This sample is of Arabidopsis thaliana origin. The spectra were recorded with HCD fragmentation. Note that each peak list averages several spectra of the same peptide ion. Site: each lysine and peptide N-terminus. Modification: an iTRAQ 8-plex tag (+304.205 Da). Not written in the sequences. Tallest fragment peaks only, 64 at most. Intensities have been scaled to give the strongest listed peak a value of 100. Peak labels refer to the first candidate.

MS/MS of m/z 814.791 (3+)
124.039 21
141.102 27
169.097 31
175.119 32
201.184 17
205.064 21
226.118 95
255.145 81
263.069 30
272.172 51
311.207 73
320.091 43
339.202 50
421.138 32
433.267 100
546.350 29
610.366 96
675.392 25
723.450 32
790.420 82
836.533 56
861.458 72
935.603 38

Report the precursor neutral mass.
Result 2441.351 Da; calc: (m/z − 1.00728) × 3.

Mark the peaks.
[(175.119, "y1 +R"), (272.172, "y2 +P"), (610.366, "y6"), (723.450, "y7 +I"), (836.533, "y8 +I"), (935.603, "y9 +V"), (433.267, "b1 +Q"), (546.350, "b2 +L"), (675.392, "b3 +E"), (790.420, "b4 +D"), (861.458, "b5 +A"), (255.145, "y2-NH3"), (141.102, "internal-PA-CO"), (169.097, "internal-PA"), (205.064, "internal-GM(ox)"), (226.118, "internal-PAG"), (263.069, "internal-M(ox)D"), (320.091, "internal-GM(ox)D"), (339.202, "internal-IPAG"), (421.138, "internal-TGM(ox)D")]

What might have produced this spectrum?
QLEDALTGM(ox)DLVIIPAGIPR - 0.99

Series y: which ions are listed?
y1, y2, y6, y7, y8 and y9.

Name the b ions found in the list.
b1, b2, b3, b4 and b5.